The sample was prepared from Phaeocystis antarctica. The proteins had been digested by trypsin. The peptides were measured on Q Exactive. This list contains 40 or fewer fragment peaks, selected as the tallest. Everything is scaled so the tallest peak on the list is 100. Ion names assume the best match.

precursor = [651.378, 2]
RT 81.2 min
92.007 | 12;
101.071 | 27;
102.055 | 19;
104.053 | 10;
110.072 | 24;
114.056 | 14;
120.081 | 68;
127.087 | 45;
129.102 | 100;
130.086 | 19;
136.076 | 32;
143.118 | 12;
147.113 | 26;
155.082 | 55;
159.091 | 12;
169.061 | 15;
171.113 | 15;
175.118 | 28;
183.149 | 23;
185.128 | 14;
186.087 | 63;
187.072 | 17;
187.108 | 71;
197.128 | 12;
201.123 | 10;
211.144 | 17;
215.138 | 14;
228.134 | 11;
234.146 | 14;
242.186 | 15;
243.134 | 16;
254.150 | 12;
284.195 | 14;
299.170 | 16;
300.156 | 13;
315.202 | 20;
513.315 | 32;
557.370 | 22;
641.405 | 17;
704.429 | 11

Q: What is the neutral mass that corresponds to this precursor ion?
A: (m/z − 1.00728) × 2 = 1300.741 Da.

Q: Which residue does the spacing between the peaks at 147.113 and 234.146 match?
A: Observed difference: 87.033. Matching residue: serine (S). Residue mass: 87.032.

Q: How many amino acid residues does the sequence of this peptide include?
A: 12 residues.

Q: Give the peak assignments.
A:
101.071	immonium Q
120.081	immonium F
129.102	y1-H2O+
130.086	y1-NH3+
143.118	a2+
147.113	y1+
171.113	b2+
234.146	y2+
299.170	b3+
300.156	int DAL
557.370	y5+
704.429	y6+

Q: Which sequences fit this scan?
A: LGQDALFPIISK
Certainty: near certain, 99%
Other possibilities: none close

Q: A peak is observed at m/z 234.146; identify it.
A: At m/z 234.146 the ion is y2+, which denotes the last 2 residues (SK), charge 1+.

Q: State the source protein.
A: Uncharacterized protein (PANT1444_LOCUS8497, A0A7S0HFU8), residues 231 to 242.

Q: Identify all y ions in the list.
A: y1, y2, y5 and y6.

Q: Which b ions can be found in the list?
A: b2 and b3.